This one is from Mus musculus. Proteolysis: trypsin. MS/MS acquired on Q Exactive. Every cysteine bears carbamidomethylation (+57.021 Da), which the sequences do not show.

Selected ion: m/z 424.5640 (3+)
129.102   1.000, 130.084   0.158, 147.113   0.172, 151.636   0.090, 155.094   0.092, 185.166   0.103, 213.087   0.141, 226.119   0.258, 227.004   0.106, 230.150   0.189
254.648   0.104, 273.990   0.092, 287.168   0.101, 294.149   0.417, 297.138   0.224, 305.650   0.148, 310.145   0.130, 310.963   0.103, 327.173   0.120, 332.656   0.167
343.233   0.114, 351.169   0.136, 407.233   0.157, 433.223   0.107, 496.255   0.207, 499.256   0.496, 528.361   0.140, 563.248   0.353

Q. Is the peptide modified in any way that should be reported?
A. Yes. Present: oxidation on M10.

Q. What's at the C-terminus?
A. Lysine (K).

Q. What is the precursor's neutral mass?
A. 1270.670 Da. Working: subtract the proton mass 1.00728 from the m/z, then multiply by 3.

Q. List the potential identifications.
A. KETHNAAIIM[+15.9949]K [high, 99%]

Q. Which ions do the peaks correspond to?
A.
147.11,y1
294.15,y2
407.23,y3
496.26,b4
305.65,b5^2
129.10,y1-18
130.08,y1-17
343.23,y3-64
499.26,y9-17^2
297.14,b5-17^2
332.66,b6-17^2
230.15,a2